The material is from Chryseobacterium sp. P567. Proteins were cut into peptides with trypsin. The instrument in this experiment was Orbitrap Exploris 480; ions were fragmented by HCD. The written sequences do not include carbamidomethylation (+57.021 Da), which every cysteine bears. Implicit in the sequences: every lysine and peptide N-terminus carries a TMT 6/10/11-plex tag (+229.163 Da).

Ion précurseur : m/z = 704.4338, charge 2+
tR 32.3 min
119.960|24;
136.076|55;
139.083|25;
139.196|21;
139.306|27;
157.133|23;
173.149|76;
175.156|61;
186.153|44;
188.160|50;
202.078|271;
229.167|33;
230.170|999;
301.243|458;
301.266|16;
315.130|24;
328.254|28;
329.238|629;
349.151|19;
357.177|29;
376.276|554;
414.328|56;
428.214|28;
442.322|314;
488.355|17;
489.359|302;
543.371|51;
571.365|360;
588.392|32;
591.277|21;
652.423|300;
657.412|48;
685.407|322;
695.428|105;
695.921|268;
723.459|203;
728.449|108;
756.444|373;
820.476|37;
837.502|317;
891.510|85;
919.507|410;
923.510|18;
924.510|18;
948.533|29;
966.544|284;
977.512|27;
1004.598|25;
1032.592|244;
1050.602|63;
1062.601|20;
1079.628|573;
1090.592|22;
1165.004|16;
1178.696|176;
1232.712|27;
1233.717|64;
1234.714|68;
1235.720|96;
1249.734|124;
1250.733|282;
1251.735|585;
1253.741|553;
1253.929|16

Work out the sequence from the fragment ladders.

The precursor's neutral mass is 1406.853 Da, given m/z 704.4338 and charge 2+.

Starting from water plus a proton (19.018), the y series reads from the C-terminus:
y1 376.276: +357.258 = K(+229.16)
y2 489.359: +113.083 = L/I
y3 652.423: +163.064 = Y
y4 723.459: +71.036 = A
y5 837.502: +114.043 = N
y6 966.544: +129.042 = E
y7 1079.628: +113.084 = L/I
What remains between the final y ion and the whole peptide (MH+)? 328.23 = V with the terminal +229.16

The b ions, taken from the N-terminus, build up from a proton (1.007):
b1 329.238: +328.231 = V with the terminal +229.16
b2 442.322: +113.084 = L/I
b3 571.365: +129.043 = E
b4 685.407: +114.042 = N
b5 756.444: +71.037 = A
b6 919.507: +163.063 = Y
b7 1032.592: +113.085 = L/I
Spacing between the final b ion and MH+ minus water: 357.26 = K(+229.16)

The spectrum is assigned to VLENAYLK, calculated mass 1406.854 Da. Note that the steps do not separate L from I.

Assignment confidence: 0.99
Fragment matches: 136.076 -> imm Y | 230.170 -> whole tag | 301.243 -> a1 | 315.130 -> int ENA | 329.238 -> b1 | 349.151 -> int NAY | 357.177 -> int LEN | 376.276 -> y1 | 414.328 -> a2 | 428.214 -> int LENA | 442.322 -> b2 | 489.359 -> y2 | 543.371 -> a3 | 571.365 -> b3 | 652.423 -> y3 | 657.412 -> a4 | 685.407 -> b4 | 695.428 -> p-H2O 2+ | 695.921 -> p-NH3 2+ | 723.459 -> y4 | 728.449 -> a5 | 756.444 -> b5 | 820.476 -> y5-NH3 | 837.502 -> y5 | 891.510 -> a6 | 919.507 -> b6 | 948.533 -> y6-H2O | 966.544 -> y6 | 1004.598 -> a7 | 1032.592 -> b7 | 1062.601 -> y7-NH3 | 1079.628 -> y7